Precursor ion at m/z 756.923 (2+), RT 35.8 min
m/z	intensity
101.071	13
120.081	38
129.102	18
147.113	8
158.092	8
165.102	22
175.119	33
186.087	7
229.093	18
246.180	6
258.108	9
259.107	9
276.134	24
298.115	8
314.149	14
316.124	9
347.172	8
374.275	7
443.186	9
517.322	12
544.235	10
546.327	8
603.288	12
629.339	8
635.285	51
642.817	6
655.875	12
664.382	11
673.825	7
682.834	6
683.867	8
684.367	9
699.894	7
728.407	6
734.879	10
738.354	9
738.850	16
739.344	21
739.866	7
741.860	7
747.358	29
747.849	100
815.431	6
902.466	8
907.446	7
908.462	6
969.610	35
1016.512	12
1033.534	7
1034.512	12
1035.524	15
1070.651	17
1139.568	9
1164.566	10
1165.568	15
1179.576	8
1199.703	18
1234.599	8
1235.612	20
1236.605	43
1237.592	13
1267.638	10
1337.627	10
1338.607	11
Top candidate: NAQETPVKVGDKVK
Estimated probability: 0.99
Runners-up: nothing close
Modified residues: none | Elemental formula: C65H113N19O22 | Share of listed intensity explained: 25% | Bond coverage: 9 of 13 | Precursor neutral mass: 1511.831 Da | Residues the ladder does not order: P6-V9, G10-D11
Annotation:
147.113  y1
246.180  y2
374.275  y3
546.327  y5
969.610  y9
1070.651  y10
1199.703  y11
664.382  y12^2+
699.894  y13^2+
186.087  b2
314.149  b3
443.186  b4
544.235  b5
1139.568  b11
683.867  b13^2+
129.102  y1-H2O
655.875  y12-NH3^2+
158.092  a2
101.071  imm(Q)
684.367  b13^2+ isotope

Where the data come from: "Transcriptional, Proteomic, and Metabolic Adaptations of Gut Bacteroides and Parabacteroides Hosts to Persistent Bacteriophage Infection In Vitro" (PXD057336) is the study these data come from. Enzyme: trypsin. Mass spectrometer Orbitrap Exploris 480, fragmentation HCD.